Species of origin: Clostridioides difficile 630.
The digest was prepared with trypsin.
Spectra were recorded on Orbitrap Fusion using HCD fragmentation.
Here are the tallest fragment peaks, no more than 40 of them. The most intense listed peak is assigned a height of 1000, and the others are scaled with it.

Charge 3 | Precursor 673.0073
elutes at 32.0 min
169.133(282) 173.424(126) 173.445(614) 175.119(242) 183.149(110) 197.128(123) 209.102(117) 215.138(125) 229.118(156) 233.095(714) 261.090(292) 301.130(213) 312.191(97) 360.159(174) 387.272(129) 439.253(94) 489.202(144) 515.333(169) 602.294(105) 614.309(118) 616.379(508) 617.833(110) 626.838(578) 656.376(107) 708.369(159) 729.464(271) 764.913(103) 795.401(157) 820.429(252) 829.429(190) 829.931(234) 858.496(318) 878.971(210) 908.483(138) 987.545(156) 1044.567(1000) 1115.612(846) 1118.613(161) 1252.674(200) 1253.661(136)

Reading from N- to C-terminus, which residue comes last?
Arginine, written R.

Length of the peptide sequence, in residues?
Residue count: 17.

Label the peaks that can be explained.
[(175.12, "y1"), (197.13, "int IT-H2O"), (209.10, "int HA"), (215.14, "int IT"), (229.12, "int VE"), (233.10, "a2"), (261.09, "b2"), (301.13, "int YH"), (360.16, "b3"), (387.27, "y3"), (489.20, "b4"), (515.33, "y4"), (602.29, "b5"), (616.38, "y5"), (617.83, "y11-H2O++"), (626.84, "y11++"), (708.37, "y12++"), (729.46, "y6"), (764.91, "y13++"), (820.43, "y14-H2O++"), (829.43, "y14++"), (829.93, "y14++ M+1"), (858.50, "y7"), (878.97, "y15++"), (987.55, "y8"), (1044.57, "y9"), (1115.61, "y10"), (1252.67, "y11")]

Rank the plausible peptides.
M(ox)P(ox)VELYHAGEEITQLVR, very likely, 90%

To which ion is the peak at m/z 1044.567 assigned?
The peak at m/z 1044.567 is assigned to y9, which represents the last 9 residues (GEEITQLVR), charge 1+.

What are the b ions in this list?
b2, b3, b4 and b5.

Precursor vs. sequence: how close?
Taking 673.0068 as the calculated m/z, the error equals +0.7 ppm.

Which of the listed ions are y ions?
y1, y3, y4, y5, y6, y7, y8, y9, y10, y11, y12, y13, y14 and y15.